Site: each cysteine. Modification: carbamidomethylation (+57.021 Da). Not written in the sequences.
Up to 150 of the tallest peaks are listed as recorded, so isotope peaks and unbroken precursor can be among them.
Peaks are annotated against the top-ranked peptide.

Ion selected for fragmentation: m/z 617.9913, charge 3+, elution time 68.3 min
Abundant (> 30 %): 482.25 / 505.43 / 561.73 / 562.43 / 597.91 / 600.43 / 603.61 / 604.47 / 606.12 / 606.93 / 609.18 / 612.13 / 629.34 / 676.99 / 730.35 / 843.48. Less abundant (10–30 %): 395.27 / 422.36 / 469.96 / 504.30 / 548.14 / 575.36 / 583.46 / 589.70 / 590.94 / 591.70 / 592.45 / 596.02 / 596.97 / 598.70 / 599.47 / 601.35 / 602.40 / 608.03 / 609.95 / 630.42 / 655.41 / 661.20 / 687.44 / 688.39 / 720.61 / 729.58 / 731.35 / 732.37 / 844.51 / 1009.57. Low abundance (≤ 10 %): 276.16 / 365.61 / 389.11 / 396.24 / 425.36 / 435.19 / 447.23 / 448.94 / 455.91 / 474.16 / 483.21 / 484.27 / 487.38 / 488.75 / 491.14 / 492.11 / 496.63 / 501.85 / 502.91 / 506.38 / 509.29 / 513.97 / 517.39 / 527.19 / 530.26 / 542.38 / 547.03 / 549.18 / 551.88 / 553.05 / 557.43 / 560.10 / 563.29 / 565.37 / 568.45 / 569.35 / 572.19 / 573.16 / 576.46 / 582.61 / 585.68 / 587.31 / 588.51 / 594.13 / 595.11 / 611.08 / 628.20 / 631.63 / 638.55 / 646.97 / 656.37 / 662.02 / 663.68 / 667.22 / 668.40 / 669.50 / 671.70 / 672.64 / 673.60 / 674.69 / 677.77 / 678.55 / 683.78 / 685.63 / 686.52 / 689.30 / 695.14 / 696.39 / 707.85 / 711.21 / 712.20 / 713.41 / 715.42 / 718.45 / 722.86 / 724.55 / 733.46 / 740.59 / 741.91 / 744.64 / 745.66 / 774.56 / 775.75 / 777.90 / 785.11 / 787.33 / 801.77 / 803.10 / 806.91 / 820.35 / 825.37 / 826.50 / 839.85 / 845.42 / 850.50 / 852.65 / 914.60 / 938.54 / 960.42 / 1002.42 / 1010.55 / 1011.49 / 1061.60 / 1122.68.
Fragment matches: 395.27 is y3 +YGR | 482.25 is y4 +S | 629.34 is y5 +F | 730.35 is y6 +T | 843.48 is y7 +L | 422.36 is y7^2+ | 914.60 is y8 +A | 599.47 is y10^2+ +PW | 663.68 is y11^2+ +K | 655.41 is b5 | 938.54 is b7 +PW | 469.96 is b7^2+ | 1009.57 is b8 +A | 505.43 is b8^2+ | 1122.68 is b9 +L | 561.73 is b9^2+ | 729.58 is b12^2+ +TFS | 603.61 is b10-18^2+ | 676.99 is b11-18^2+ | 483.21 is y4 13C | 630.42 is y5 13C | 656.37 is b5 13C | 731.35 is y6 13C | 844.51 is y7 13C | 1010.55 is b8 13C
Putative peptide: [Carbamyl]-CPLLKPWALTFSYGR, 0.70
Precursor neutral mass: 1850.952 Da

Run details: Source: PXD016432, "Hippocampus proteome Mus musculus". Species: Mus musculus. Protease: trypsin. The spectra come from Orbitrap Fusion ETD, and fragmentation was by CID. Expect fragment mass errors of up to 0.5 m/z.